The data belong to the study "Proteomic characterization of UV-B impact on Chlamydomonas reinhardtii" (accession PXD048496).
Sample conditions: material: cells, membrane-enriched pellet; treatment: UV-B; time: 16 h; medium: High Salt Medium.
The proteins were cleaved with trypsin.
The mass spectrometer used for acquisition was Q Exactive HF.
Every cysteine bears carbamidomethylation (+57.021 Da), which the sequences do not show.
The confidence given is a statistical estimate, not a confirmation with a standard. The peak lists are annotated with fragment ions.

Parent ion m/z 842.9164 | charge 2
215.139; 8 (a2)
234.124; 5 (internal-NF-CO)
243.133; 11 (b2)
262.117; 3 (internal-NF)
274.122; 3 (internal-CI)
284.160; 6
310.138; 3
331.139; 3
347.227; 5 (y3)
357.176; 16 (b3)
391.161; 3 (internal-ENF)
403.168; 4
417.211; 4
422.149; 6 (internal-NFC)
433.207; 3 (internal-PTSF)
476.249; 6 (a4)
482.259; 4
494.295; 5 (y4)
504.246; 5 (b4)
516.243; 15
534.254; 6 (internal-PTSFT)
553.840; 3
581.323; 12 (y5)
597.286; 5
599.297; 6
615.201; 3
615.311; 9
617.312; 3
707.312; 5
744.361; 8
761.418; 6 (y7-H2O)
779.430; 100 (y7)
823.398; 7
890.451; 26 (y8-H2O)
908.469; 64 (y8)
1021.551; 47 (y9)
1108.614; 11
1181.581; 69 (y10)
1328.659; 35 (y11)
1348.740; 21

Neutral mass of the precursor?
1683.818 Da, calculated as (m/z − 1.00728) × 2.

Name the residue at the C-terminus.
K (lysine).

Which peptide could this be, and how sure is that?
LENFCIEPTSFTVK
ID confidence: 0.99
Other contenders: -